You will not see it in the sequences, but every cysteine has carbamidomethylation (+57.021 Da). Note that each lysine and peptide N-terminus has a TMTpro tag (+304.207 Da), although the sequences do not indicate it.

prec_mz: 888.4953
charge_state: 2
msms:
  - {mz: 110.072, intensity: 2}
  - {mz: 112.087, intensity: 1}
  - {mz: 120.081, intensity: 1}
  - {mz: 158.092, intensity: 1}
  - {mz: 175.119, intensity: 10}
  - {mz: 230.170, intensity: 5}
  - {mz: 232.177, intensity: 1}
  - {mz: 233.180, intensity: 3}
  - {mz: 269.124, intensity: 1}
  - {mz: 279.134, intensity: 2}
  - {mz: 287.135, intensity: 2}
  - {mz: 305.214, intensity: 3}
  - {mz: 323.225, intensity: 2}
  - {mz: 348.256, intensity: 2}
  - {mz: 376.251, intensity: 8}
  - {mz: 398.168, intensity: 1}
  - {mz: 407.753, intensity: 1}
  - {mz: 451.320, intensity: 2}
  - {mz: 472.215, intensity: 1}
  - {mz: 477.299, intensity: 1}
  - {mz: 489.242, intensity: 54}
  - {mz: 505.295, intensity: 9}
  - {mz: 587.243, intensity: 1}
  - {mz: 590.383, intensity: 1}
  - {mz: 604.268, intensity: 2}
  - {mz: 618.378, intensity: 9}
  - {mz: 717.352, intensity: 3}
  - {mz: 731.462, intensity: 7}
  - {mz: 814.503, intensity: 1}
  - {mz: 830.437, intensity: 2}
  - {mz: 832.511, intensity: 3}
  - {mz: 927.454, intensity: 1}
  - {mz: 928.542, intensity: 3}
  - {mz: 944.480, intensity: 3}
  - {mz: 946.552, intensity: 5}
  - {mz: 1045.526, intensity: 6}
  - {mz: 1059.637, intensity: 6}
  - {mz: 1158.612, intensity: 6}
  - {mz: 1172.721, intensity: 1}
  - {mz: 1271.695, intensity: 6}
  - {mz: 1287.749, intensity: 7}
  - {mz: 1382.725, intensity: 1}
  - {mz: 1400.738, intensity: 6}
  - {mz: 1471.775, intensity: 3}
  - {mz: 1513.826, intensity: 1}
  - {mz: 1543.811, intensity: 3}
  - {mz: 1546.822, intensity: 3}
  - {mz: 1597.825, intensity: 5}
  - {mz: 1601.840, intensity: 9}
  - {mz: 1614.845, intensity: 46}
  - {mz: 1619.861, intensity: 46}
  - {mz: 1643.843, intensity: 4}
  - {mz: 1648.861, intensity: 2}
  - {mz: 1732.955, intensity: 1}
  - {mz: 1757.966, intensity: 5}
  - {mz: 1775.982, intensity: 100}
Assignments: 175.12 y1 | 489.24 y5 | 604.27 y6 | 717.35 y7 | 830.44 y8 | 944.48 y9 | 1045.53 y10 | 1158.61 y11 | 1271.70 y12 | 1400.74 y13 | 376.25 b1 | 505.30 b2 | 618.38 b3 | 731.46 b4 | 832.51 b5 | 946.55 b6 | 1059.64 b7 | 1172.72 b8 | 1287.75 b9 | 158.09 y1-17 | 287.14 y2-17 | 472.22 y5-17 | 587.24 y6-17 | 927.45 y9-17 | 1382.73 y13-18 | 814.50 b5-18 | 928.54 b6-18 | 348.26 a1 | 477.30 a2 | 590.38 a3 | 1775.98 prec | 112.09 imm(R-17) | 305.21 intact tag
What it could be: {"AELLTNILDGGAER": "almost certain, 99%"}
Precursor error: +0.6 ppm; Intensity explained: 65%; From protein: Peroxisomal acyl-coenzyme A oxidase 1-like isoform X1 (LOC103048183, A0A9F2R626); Measured neutral mass: 1774.976 Da; Stretches of unproven order: G10-E13

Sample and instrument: Sample source (organism): Python bivittatus. The sample was digested using trypsin. The data come from Q Exactive HF-X. Multiply charged fragments may be listed at their singly charged m/z, since the data were charge-deconvoluted.